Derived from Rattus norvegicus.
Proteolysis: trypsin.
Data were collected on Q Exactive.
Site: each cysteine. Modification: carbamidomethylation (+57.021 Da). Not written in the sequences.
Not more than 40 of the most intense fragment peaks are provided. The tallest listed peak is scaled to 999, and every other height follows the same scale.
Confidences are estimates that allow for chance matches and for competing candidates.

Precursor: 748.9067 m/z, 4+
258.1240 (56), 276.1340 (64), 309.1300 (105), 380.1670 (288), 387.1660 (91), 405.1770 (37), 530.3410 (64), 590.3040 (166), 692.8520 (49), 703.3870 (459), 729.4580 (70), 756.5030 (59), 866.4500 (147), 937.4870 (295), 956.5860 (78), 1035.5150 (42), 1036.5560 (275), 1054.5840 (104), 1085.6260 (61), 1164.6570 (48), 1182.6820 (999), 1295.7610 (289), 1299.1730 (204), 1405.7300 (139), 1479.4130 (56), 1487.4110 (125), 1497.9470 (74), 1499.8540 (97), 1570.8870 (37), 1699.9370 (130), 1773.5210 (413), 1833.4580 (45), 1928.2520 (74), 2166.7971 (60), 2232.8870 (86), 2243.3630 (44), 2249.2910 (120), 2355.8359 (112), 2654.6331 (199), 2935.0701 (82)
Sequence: [Carbamyl]-GHAAPILYAVWAEAGFLPEAELLNLRK
Confidence: 0.85
Molecular formula: C140H214N36O37; Calculated monoisotopic mass: 2991.5971 Da; Backbone bonds with an ion: 16 of 26; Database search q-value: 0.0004; Species: Rattus norvegicus; Residues whose order the peaks leave open: G1-A3, P5-I6, W11-A12, G15-F16, A20-E21, N24-K27
Interpreted peaks: internal WA = 258.1240; internal AGF = 276.1340; b(3) = 309.1300; b(4) = 380.1670; internal WAE = 387.1660; internal EAGF = 405.1770; y(4) = 530.3410; b(6) = 590.3040; b(7) = 703.3870; y(6) = 756.5030; b(8) = 866.4500; b(9) = 937.4870; y(8) = 956.5860; b(10) = 1036.5560; y(9) = 1085.6260; y(10) = 1182.6820; y(11) = 1295.7610; y(13) = 1499.8540; y(14) = 1570.8870; y(15) = 1699.9370